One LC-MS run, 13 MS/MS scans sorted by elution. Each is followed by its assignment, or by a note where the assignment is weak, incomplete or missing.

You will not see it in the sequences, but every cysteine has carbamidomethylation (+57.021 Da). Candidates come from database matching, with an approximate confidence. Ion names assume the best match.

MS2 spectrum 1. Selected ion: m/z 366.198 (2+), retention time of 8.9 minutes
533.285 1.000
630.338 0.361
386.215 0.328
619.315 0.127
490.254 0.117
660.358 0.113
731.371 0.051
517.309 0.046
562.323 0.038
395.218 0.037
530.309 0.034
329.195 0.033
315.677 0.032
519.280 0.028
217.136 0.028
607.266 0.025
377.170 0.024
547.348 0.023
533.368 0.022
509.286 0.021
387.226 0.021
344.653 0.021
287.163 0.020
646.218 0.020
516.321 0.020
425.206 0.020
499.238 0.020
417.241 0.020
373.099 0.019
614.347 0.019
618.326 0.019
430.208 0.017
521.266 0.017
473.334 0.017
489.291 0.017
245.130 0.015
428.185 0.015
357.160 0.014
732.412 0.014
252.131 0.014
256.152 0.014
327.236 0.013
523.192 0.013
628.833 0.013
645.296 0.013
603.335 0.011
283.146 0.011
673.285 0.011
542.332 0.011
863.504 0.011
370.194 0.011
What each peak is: 329.195 is y3, 386.215 is y4, 533.285 is y5, 630.338 is y6, 315.677 is y6++, 217.136 is int(PF-CO), 245.130 is int(PF)
Interpretation: TPFGGPR (medium, 65%)

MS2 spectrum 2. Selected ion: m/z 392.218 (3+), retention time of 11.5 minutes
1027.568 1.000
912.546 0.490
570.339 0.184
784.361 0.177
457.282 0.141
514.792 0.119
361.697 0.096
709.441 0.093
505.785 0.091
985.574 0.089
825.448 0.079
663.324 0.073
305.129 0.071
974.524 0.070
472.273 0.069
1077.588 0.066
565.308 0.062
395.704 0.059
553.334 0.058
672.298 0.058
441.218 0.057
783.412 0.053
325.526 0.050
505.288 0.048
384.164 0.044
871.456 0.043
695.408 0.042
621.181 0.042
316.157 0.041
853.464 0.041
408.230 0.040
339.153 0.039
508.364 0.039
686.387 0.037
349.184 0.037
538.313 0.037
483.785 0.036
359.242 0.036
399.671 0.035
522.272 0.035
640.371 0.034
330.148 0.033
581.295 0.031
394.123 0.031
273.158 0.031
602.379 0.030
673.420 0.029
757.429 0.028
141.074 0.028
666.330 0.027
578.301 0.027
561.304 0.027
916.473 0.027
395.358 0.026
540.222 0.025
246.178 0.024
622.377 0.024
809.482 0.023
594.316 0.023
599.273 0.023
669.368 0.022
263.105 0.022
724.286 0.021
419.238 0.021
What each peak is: no ion series assigned
Interpretation: unassigned

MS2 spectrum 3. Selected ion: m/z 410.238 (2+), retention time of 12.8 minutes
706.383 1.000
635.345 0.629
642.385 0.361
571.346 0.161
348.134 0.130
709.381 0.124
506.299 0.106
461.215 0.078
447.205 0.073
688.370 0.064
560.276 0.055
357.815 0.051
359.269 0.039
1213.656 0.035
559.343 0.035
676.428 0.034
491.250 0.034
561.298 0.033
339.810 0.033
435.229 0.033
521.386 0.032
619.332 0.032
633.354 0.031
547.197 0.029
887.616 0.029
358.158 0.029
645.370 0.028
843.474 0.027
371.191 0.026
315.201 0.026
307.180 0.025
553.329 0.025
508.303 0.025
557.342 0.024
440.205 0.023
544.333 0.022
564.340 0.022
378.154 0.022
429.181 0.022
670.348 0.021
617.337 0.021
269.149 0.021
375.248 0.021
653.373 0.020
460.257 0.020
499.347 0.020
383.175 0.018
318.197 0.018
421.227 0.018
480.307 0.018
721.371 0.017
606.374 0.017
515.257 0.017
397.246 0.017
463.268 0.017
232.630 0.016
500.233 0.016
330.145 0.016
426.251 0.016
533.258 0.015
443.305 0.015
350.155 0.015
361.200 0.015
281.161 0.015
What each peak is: 359.269 is y3, 506.299 is y4, 635.345 is y5, 706.383 is y6, 461.215 is b4, 560.276 is b5, 571.346 is y5-CH4SO, 617.337 is y5-H2O, 642.385 is y6-CH4SO, 688.370 is y6-H2O
Interpretation: LAEM[Oxidation]VLK (fairly high, 85%)
Mods: oxidation on M4
Formula: C36H66N8O11S
Bonds covered: 5 of 6
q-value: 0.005

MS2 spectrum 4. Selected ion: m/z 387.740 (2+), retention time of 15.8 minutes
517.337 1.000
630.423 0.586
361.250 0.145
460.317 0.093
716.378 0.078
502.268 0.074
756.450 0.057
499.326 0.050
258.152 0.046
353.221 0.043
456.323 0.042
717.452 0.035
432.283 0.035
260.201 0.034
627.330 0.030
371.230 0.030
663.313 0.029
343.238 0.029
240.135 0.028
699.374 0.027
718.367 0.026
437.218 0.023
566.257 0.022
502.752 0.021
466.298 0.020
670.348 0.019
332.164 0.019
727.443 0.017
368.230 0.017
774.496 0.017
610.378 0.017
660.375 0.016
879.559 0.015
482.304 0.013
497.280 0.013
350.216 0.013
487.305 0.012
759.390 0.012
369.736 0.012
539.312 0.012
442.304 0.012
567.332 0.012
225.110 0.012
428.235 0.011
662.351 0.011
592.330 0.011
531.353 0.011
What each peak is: 260.201 is y2, 361.250 is y3, 460.317 is y4, 517.337 is y5, 630.423 is y6, 717.452 is y7, 258.152 is b3, 343.238 is y3-H2O, 442.304 is y4-H2O, 499.326 is y5-H2O, 240.135 is b3-H2O, 497.280 is b6-H2O, 371.230 is int(LGVT)
Interpretation: GSLGVTLK (high, 99%)
Mods: none
Formula: C34H63N9O11
Bonds covered: 6 of 7
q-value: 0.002

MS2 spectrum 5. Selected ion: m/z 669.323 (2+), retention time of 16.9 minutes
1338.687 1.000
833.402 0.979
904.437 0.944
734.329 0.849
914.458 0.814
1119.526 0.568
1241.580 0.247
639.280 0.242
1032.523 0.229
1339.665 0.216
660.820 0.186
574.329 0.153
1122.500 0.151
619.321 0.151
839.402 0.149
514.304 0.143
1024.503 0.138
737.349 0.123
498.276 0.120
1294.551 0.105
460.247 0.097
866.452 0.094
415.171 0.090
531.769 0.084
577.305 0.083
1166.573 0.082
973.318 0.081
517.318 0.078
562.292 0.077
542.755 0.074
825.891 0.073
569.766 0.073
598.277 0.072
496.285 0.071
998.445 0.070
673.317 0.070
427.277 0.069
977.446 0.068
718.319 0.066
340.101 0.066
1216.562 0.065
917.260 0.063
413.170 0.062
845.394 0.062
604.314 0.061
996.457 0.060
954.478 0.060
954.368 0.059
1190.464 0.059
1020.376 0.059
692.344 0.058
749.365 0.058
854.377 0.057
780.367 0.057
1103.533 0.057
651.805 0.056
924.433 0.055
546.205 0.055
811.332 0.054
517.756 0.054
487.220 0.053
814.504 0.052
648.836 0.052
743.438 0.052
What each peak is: 734.329 is y6, 833.402 is y7, 904.437 is y8, 1119.526 is y10, 604.314 is b6
Interpretation: AFSQAVDDTVER (medium, 70%)

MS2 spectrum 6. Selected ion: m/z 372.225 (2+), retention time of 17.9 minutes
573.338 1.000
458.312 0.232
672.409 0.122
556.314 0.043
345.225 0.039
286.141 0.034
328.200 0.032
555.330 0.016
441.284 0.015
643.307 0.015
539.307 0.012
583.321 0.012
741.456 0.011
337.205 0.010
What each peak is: 345.225 is y3, 458.312 is y4, 573.338 is y5, 672.409 is y6, 286.141 is b3, 328.200 is y3-NH3, 441.284 is y4-NH3, 555.330 is y5-H2O, 556.314 is y5-NH3
Interpretation: AVDLGLR (fairly high, 90%)
Mods: none
Formula: C32H58N10O10
Bonds covered: 4 of 6
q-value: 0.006

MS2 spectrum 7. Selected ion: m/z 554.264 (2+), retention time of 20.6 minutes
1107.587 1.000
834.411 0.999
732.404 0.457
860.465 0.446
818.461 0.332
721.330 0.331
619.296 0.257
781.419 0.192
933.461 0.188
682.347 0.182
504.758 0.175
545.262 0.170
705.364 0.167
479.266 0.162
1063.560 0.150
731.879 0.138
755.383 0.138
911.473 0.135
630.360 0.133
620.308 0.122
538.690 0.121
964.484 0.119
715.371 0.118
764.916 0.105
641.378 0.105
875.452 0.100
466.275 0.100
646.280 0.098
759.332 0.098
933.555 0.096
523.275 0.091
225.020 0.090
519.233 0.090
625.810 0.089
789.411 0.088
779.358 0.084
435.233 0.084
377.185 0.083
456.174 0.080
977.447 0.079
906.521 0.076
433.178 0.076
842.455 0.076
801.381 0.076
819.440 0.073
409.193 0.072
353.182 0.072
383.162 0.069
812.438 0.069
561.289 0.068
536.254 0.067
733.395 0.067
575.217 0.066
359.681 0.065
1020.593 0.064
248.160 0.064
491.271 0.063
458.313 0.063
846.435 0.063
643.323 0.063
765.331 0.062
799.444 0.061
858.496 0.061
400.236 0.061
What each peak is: no ion series assigned
Interpretation: unknown

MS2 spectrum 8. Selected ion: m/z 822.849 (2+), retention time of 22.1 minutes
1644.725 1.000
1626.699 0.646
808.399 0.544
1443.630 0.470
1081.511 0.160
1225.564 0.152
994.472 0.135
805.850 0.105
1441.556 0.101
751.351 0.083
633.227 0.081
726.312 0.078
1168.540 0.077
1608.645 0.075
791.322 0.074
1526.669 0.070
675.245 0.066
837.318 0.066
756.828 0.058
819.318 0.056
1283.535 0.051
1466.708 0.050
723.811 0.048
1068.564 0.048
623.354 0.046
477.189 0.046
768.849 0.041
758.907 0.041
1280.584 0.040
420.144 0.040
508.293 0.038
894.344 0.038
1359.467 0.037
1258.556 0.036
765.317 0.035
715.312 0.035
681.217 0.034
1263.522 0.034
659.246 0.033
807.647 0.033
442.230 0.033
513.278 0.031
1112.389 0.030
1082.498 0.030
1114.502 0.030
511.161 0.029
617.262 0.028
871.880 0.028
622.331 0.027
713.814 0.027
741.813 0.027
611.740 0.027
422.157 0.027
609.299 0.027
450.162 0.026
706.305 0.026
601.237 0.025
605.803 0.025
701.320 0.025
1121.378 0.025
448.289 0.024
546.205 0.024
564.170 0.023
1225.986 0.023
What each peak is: no ion series assigned
Interpretation: no reliable match

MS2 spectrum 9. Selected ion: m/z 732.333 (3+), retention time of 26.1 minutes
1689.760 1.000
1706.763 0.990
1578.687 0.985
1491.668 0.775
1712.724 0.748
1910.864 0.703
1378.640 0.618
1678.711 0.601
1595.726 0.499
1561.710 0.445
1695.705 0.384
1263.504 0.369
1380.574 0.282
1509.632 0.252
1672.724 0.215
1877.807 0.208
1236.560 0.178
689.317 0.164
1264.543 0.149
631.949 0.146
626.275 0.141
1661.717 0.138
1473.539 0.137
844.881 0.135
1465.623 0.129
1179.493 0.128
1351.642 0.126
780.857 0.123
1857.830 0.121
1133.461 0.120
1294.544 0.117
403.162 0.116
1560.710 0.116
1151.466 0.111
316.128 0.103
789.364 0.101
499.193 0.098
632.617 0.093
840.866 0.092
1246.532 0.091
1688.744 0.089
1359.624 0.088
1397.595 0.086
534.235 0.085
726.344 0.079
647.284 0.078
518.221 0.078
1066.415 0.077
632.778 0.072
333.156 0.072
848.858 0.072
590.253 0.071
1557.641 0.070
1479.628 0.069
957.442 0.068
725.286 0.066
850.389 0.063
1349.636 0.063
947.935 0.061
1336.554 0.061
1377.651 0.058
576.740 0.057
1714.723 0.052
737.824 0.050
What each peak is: no ion series assigned
Interpretation: not identified

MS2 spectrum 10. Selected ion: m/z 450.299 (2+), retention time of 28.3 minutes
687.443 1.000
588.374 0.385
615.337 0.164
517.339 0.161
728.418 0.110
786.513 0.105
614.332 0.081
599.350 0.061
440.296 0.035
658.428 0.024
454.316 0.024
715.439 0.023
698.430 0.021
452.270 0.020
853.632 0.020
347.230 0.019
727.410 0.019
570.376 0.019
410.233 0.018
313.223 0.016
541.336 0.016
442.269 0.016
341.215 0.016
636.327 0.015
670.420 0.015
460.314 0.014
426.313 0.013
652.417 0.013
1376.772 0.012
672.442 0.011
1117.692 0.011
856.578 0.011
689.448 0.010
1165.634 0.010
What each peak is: 347.230 is y3, 460.314 is y4, 517.339 is y5, 588.374 is y6, 687.443 is y7, 786.513 is y8, 670.420 is y7-NH3
Interpretation: LVVAGLLSK (high, 98%)
Mods: none
Formula: C42H78N10O11
Bonds covered: 6 of 8
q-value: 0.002

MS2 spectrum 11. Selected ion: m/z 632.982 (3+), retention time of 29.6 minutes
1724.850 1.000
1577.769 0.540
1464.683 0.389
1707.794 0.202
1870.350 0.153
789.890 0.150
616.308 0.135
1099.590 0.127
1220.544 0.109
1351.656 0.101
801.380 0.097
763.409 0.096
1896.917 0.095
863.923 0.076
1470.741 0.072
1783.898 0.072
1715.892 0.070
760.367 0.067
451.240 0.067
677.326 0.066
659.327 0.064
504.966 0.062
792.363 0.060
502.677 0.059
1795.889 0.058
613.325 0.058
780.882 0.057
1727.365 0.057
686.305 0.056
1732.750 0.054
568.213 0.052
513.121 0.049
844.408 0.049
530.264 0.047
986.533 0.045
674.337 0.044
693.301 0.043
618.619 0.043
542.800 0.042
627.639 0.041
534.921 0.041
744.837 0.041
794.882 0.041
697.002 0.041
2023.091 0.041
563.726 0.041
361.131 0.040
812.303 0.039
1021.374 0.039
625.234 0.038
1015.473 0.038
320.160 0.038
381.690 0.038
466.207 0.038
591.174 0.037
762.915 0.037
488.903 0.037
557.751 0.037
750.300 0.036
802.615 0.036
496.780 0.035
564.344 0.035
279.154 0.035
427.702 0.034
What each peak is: no ion series assigned
Interpretation: no confident match

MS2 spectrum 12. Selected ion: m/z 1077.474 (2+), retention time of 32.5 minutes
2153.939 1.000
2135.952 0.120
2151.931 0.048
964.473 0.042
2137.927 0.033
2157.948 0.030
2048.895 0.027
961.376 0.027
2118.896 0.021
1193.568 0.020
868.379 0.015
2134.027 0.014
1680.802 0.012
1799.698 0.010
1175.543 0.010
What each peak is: no ion series assigned
Interpretation: unassigned

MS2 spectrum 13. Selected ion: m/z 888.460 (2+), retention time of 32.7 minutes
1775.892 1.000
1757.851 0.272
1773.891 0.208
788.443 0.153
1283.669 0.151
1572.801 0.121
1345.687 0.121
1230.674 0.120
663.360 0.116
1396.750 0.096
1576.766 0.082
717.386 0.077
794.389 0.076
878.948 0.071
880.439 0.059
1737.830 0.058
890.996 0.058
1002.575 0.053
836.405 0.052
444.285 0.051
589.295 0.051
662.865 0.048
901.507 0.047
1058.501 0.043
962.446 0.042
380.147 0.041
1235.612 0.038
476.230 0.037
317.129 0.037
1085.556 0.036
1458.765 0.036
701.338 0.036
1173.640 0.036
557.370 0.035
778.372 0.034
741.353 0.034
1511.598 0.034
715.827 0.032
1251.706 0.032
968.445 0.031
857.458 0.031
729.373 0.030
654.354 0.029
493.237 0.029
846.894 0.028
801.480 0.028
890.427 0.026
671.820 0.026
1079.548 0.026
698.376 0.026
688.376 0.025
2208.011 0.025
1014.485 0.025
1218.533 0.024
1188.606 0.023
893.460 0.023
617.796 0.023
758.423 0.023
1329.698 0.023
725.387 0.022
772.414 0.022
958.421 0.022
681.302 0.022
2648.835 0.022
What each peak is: no ion series assigned
Interpretation: unassigned

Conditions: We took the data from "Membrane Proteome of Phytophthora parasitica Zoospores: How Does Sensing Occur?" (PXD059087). Sample origin: Phytophthora nicotianae. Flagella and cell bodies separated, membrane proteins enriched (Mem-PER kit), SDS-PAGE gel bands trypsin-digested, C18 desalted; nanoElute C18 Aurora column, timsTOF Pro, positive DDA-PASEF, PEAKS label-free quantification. The sample: material: zoospore flagella membrane fraction; time: zoospore stage; medium: V8 liquid medium, then 2% water agar for 7 days, zoospores released in water; extract: membrane-enriched (Mem-PER), SDS-PAGE gel band in-gel tryptic digest. The sample was digested using trypsin. MS/MS acquired on timsTOF Pro.